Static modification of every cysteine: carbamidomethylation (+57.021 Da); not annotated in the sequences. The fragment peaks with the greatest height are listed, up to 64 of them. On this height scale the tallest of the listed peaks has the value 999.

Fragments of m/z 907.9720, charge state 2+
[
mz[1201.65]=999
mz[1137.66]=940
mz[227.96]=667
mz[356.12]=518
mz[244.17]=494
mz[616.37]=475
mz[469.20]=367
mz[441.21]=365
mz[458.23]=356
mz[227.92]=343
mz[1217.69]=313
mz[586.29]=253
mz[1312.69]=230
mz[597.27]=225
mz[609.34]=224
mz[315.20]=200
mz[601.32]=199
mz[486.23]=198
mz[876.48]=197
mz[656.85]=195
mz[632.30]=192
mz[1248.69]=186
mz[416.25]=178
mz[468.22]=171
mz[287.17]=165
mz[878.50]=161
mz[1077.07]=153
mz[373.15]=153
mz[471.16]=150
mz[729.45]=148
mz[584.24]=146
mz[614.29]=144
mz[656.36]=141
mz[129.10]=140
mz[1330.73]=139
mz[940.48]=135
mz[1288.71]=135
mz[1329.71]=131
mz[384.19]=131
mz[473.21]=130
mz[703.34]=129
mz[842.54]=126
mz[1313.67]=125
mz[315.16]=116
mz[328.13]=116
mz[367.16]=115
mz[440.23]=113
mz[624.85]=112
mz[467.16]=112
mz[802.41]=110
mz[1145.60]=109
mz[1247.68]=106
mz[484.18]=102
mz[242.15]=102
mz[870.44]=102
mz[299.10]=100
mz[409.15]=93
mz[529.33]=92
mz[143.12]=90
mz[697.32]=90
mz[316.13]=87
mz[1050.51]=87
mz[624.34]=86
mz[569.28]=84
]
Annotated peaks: 244.17 = y2 +PK, 315.20 = y3 +A, 416.25 = y4 +T, 529.33 = y5 +L, 616.37 = y6 +S, 729.45 = y7 +I, 842.54 = y8 +L, 1201.65 = y11 +PDM[+15.9949], 601.32 = y11(2+), 1329.71 = y12 +Q, 316.13 = b4, 373.15 = b5 +G, 486.23 = b6 +I, 614.29 = b7 +Q, 129.10 = y1-18, 1137.66 = y11-64, 1312.69 = y12-17, 656.36 = y12-18(2+), 656.85 = y12-17(2+), 870.44 = y17-18(2+), 299.10 = b4-17, 356.12 = b5-17, 468.22 = b6-18, 469.20 = b6-17, 597.27 = b7-17, 458.23 = a6, 242.15 = internal IQ, 473.21 = internal PDM[+15.9949]L, 586.29 = internal PDM[+15.9949]LI
Interpretation: GNSGGIQPDM[+15.9949]LISLTAPK (almost certain, 98%)
Calculated monoisotopic mass: 1813.9244 Da | Precursor mass error: +2.8 ppm | Intensity explained: 57% | Neutral mass: 1813.929 Da

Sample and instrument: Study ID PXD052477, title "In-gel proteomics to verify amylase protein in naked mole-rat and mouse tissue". The study's record names Mus musculus and Heterocephalus glaber. The sample: extract: in-gel tryptic digest. Proteolytic enzyme: trypsin. The measurements used Orbitrap Exploris 480 as the mass spectrometer and HCD for fragmentation.